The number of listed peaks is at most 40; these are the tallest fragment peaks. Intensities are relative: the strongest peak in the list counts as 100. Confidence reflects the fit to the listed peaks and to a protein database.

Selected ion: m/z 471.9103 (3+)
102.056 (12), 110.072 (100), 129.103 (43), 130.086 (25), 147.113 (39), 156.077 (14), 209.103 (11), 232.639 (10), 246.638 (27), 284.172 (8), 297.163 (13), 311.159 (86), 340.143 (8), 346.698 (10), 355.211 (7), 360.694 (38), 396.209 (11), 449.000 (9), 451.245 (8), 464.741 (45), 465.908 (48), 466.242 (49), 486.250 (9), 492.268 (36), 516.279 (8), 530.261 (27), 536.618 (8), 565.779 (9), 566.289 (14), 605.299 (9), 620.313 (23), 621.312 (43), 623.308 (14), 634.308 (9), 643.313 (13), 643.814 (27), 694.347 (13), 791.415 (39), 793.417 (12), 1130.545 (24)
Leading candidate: RPTHEVAHMAHK, probability 99%
Molecular formula: C60H96N22O16S; Monoisotopic mass: 1412.7095 Da; Precursor error: -0.3 ppm; Share of listed intensity explained: 85%; From protein: Uncharacterized protein (NEZAVI_LOCUS7321, A0A9P0MKJ8); Location: 328-339; Protein's organism: Nezara viridula; Neutral mass: 1412.709 Da
Peak assignments:
110.072: imm H
311.159: b5²⁺
466.242: precursor-H2O³⁺ 13C
465.908: precursor-H2O³⁺
464.741: b8²⁺
621.312: b5
129.103: y1-H2O
791.415: b7
147.113: y1
360.694: b6²⁺
492.268: b4
530.261: b9²⁺
246.638: b4²⁺
130.086: y1-NH3
1130.545: b10
620.313: y11-H2O²⁺
623.308: y5
694.347: y6
102.056: imm E
793.417: y7
396.209: b7²⁺
209.103: internal AH
486.250: y4
565.779: b10²⁺
634.308: b11²⁺
284.172: y2
340.143: internal AHM
355.211: b3

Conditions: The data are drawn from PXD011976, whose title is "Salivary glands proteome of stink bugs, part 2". Taxonomy: Nezara viridula. Salivary gland proteomes of two phytophagous stink bugs, the invasive brown marmorated stink bug and the native southern green stink bug, were characterised by LC-MS/MS to compare salivary protein functions relevant to plant-insect interactions. This part of the dataset holds the southern green stink bug sample. The sample: material: salivary glands; sex and stage: mature female; extract: soluble protein extract, trypsin digest. Proteolysis: trypsin. Which instrument? Q Exactive Plus.